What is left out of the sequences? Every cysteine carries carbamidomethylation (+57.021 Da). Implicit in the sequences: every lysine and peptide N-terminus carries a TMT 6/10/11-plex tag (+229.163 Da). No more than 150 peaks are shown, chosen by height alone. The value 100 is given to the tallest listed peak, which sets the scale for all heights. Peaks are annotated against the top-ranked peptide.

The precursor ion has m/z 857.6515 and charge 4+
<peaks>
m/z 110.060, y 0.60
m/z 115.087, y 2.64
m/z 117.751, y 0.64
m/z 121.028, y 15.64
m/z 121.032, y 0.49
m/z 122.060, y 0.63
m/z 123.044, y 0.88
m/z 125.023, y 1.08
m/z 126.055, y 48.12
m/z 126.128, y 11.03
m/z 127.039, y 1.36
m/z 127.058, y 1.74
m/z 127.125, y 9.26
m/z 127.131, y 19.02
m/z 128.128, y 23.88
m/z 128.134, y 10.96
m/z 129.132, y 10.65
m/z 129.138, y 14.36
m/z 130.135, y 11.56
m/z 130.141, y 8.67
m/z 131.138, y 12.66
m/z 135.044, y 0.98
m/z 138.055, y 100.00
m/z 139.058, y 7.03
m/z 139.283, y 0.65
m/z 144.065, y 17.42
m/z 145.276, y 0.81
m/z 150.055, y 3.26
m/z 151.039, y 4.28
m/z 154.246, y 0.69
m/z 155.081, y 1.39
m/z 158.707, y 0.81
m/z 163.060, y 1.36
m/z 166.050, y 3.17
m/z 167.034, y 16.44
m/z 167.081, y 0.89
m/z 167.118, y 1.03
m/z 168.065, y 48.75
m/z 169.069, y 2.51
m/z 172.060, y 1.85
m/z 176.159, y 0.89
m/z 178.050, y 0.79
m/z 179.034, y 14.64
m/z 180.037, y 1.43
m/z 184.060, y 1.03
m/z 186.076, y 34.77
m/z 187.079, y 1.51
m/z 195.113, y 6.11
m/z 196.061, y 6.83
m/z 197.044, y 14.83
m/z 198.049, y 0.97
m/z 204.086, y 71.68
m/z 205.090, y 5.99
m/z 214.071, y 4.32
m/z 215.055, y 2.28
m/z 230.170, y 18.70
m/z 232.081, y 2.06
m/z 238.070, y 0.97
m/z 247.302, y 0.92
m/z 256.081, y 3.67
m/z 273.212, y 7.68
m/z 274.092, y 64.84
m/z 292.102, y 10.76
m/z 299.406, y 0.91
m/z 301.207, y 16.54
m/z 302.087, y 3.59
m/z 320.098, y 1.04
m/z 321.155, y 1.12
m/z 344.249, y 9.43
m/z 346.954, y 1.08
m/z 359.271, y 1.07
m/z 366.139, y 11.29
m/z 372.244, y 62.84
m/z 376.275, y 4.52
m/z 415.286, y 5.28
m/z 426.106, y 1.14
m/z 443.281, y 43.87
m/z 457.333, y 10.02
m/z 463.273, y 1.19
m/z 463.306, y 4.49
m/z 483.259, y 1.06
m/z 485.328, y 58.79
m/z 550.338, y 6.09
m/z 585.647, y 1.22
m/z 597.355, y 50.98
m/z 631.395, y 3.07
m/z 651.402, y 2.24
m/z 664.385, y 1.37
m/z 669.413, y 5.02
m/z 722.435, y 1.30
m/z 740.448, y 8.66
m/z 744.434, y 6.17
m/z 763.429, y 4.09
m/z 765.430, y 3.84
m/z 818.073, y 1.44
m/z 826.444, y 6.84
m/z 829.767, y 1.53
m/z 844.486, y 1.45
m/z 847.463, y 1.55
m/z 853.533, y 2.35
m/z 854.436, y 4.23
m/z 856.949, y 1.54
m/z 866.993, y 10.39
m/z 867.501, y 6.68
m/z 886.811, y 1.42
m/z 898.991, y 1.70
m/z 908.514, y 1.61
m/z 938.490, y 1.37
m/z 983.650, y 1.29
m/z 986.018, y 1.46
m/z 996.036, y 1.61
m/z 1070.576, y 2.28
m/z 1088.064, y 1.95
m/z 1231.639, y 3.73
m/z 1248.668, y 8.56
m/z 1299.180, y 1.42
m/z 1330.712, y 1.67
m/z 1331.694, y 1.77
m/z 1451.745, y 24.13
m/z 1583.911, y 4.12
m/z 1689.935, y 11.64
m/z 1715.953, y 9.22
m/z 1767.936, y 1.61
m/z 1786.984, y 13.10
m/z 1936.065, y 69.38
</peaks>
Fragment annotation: 376.275 [y1 +K] | 463.306 [y2 +S] | 550.338 [y3 +S] | 664.385 [y4 +N] | 765.430 [y5 +T] | 1248.668 [y10] | 301.207 [b1 +A] | 372.244 [b2 +A] | 485.328 [b3 +I] | 669.413 [b5 +PS] | 740.448 [b6 +A] | 853.533 [b7 +L] | 1231.639 [y10-NH3] | 651.402 [b5-H2O] | 722.435 [b6-H2O] | 273.212 [a1] | 344.249 [a2] | 457.333 [a3] | 138.055 [oxonium HexNAc fragment] | 144.065 [oxonium HexNAc fragment] | 168.065 [oxonium HexNAc-2H2O] | 186.076 [oxonium HexNAc-H2O] | 204.086 [oxonium HexNAc] | 274.092 [oxonium NeuAc-H2O] | 292.102 [oxonium NeuAc] | 366.139 [oxonium HexHexNAc] | 866.993 [Y0^2] | 1936.065 [Y1] | 230.170 [cleaved tag] | 126.128 [reporter] | 127.125 [reporter] | 127.131 [reporter] | 128.128 [reporter] | 128.134 [reporter] | 129.132 [reporter] | 129.138 [reporter] | 130.135 [reporter] | 130.141 [reporter] | 131.138 [reporter] | 139.058 [oxonium HexNAc fragment iso1] | 169.069 [oxonium HexNAc-2H2O iso1] | 187.079 [oxonium HexNAc-H2O iso1] | 205.090 [oxonium HexNAc iso1] | 867.501 [Y0^2 iso1]
ID: AAIPSALDTNSSK with an N-glycan of about 1695 Da, composition not settled [90%]
Neutral mass: 3426.577 Da

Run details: The material is from Homo sapiens. Urea lysis, reduction/alkylation, trypsin digestion, TMT 10-plex labelling, high-pH reversed-phase fractionation (24 global, 12 Fe3+-IMAC phospho fractions), nano C18 LC on Q Exactive, data-dependent HCD top 12. The digest was prepared with trypsin. The mass spectrometer used for acquisition was Q Exactive. Multiply charged fragments may be listed at their singly charged m/z, since the data were charge-deconvoluted.